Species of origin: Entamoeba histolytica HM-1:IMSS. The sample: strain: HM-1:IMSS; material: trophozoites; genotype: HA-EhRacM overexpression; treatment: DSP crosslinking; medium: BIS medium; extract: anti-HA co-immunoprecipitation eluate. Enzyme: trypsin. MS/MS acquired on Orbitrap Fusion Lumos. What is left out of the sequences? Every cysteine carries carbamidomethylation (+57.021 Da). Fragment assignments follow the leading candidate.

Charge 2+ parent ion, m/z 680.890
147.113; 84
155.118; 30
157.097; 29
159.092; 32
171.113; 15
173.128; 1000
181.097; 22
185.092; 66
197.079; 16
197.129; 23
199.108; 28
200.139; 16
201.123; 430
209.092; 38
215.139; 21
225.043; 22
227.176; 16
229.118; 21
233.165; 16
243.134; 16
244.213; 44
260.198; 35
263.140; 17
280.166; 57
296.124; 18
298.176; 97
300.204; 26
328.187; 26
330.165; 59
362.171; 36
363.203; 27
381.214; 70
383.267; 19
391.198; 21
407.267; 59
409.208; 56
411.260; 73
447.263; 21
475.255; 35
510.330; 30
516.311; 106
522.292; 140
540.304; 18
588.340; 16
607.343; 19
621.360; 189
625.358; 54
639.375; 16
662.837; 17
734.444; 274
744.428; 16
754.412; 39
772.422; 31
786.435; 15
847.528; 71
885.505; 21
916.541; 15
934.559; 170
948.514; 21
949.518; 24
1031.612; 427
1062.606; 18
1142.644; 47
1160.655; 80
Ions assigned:
* 147.113 = y(1)
* 260.198 = y(2)
* 407.267 = y(3)
* 522.292 = y(4)
* 621.360 = y(5)
* 734.444 = y(6)
* 847.528 = y(7)
* 934.559 = y(8)
* 1031.612 = y(9)
* 516.311 = y(9)++
* 1160.655 = y(10)
* 201.123 = b(2)
* 330.165 = b(3)
* 1142.644 = y(10)-H2O
* 409.208 = b(4)-H2O
* 173.128 = a(2)
* 157.097 = internal PS-CO
* 185.092 = internal PS
* 215.139 = internal IE-CO
* 227.176 = internal IL
* 243.134 = internal IE
* 280.166 = internal PSI-H2O
* 298.176 = internal PSI
* 328.187 = internal LVD
* 362.171 = internal VDF
* 411.260 = internal PSIL
* 475.255 = internal LVDF
* 510.330 = internal PSILV
* 625.358 = internal PSILVD
Call: SIEPSILVDFIK
Confidence: 99%
Modifications: none; Formula: C64H105N13O19; Calculated mass: 1359.7650 Da; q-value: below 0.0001; Protein: Histidine ammonia-lyase (EHI_036510, C4M8F4); Protein positions: 414-425; Taxon: Entamoeba histolytica